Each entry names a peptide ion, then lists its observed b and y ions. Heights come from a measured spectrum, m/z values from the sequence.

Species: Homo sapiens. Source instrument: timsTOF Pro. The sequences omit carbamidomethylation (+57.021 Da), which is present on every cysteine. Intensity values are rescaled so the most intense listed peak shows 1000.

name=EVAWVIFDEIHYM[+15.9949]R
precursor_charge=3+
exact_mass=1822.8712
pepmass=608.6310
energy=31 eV
Product m/z	Int.	ion
620.295	1000	y9 2+
670.338	878	b11 2+
490.219	757	y7 2+
486.235	617	b4
735.361	617	y5
563.753	589	y8 2+
669.829	589	y10 2+
825.387	561	b13 2+
864.403	523	y6
622.277	467	y4
979.430	467	y7
1239.583	439	y9
1126.499	411	y8
485.218	393	y3
432.705	252	y6 2+
//

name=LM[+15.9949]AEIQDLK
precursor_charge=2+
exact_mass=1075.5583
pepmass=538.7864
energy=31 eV
Product m/z	Int.	ion
616.366	1000	y5
816.446	994	y7
260.197	833	y2
461.206	730	b4
261.127	443	b2
375.224	419	y3
745.409	317	y6
963.482	287	y8
503.282	251	y4
817.376	174	b7
332.164	132	b3
//

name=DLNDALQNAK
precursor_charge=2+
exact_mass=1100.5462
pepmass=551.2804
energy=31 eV
Product m/z	Int.	ion
460.251	1000	y4
873.442	911	y8
458.188	900	b4
770.368	745	b7
644.373	733	y6
573.336	622	y5
955.448	589	b9
642.309	544	b6
343.161	311	b3
986.527	122	y9
529.225	111	b5
759.400	111	y7
//

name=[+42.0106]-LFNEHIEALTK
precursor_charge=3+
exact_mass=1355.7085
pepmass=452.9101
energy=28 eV
Product m/z	Int.	ion
406.237	1000	y7 2+
561.324	909	y5
248.160	709	y2
470.759	682	y8 2+
361.245	664	y3
811.467	609	y7
601.314	536	y10 2+
546.256	482	b4
417.213	446	b3
1054.553	391	y9
432.282	382	y4
683.315	354	b5
674.408	345	y6
996.479	345	b8
463.224	282	b7 2+
796.399	245	b6
925.441	209	b7
//

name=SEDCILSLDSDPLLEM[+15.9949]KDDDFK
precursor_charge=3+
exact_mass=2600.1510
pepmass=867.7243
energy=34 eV
Product m/z	Int.	ion
942.433	1000	y16 2+
998.975	933	y17 2+
1055.517	865	y18 2+
683.832	730	y11 2+
320.135	719	y5 2+
294.181	708	y2
578.763	686	y9 2+
492.139	641	b4
1135.532	629	y19 2+
1228.030	596	b21 2+
1366.656	584	y11
605.224	562	b5
918.424	551	b8
898.917	494	y15 2+
332.109	382	b3
784.861	360	y13 2+
914.392	360	y7
1043.435	281	y8
718.308	135	b6
//

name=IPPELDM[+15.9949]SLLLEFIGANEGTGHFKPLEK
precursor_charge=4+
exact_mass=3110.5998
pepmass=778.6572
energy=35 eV
Product m/z	Int.	ion
742.878	1000	y14 2+
486.292	911	y4
994.018	489	y18 2+
276.155	476	y2
678.849	453	y12 2+
1012.502	355	b9
1050.560	351	y19 2+
872.954	347	y16 2+
937.476	347	y17 2+
714.367	342	y13 2+
899.418	320	b8
1125.586	298	b10
614.387	271	y5
799.420	258	y15 2+
1107.102	253	y20 2+
621.828	249	y11 2+
557.306	236	y10 2+
437.239	231	b4
550.324	222	b5
389.239	209	y3
665.350	196	b6
1367.713	178	b12
1113.605	169	y10
812.386	160	b7
1056.584	138	y9
1238.670	138	b11
761.456	124	y6
898.515	120	y7
1242.648	102	y11
955.536	58	y8
1514.781	49	b13
1484.749	44	y14
//

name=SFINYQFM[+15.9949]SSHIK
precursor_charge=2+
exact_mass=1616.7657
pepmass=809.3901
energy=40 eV
Product m/z	Int.	ion
462.235	1000	b4
397.256	926	y3
235.108	697	b2
718.355	680	y6
900.425	598	b7
571.320	549	y5
348.192	541	b3
625.298	484	b5
865.424	484	y7
1270.589	426	y10
993.482	295	y8
1383.673	279	y11
1156.546	238	y9
484.288	197	y4
//

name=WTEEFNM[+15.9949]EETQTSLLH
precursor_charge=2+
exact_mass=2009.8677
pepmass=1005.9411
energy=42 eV
Product m/z	Int.	ion
546.219	1000	b4
698.383	523	y6
570.325	455	y5
382.245	447	y3
928.473	439	y8
799.431	417	y7
1057.516	409	y9
417.177	402	b3
1204.551	379	y10
288.134	318	b2
693.288	295	b5
1212.451	295	b9
469.277	220	y4
1318.594	159	y11
//

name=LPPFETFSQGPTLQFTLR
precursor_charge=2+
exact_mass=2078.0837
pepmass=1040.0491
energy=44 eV
Product m/z	Int.	ion
389.251	1000	y3
1032.584	798	y9
975.562	725	y8
832.424	688	b7
1047.515	679	b9
455.265	670	b4
1160.642	633	y10
288.203	624	y2
1247.674	587	y11
584.308	578	b5
685.356	550	b6
664.378	523	y5
919.456	523	b8
878.509	477	y7
1394.743	477	y12
1415.721	459	b13
211.144	449	b2
1104.536	440	b10
536.319	413	y4
1624.833	358	y14
777.462	239	y6
308.197	211	b3
1495.790	211	y13
//

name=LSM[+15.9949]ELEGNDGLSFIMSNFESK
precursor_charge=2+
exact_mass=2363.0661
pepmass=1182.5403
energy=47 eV
Product m/z	Int.	ion
477.201	1000	b4
510.256	1000	y4
842.371	945	y7
590.285	836	b5
711.331	782	y6
719.328	764	b6
1062.441	600	b10
1175.525	527	b11
624.299	509	y5
1189.556	200	y10
1653.750	182	b15
//